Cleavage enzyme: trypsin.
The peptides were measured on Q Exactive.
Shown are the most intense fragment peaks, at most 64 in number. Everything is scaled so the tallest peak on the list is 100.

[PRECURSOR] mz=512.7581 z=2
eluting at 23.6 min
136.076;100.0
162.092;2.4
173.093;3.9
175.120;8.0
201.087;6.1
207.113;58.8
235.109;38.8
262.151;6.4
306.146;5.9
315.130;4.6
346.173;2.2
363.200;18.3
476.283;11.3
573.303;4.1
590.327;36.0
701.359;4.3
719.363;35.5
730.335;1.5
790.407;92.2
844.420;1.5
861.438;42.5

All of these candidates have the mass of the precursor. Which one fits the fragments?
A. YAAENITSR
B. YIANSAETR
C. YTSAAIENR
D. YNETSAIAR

A, namely YAAENITSR. The number of matched b and y ions is 10 for A, 2 for B, 2 for C and 2 for D.

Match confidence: confident, 99%
Identified fragments: 136.076: imm Y; 790.407: y7; 207.113: a2; 861.438: y8; 235.109: b2; 590.327: y5; 719.363: y6; 363.200: y3; 476.283: y4; 175.120: y1; 262.151: y2; 201.087: internal-AE; 306.146: b3; 315.130: internal-AEN; 701.359: y6-H2O; 573.303: y5-NH3; 173.093: internal-AE-CO; 346.173: y3-NH3; 844.420: y8-NH3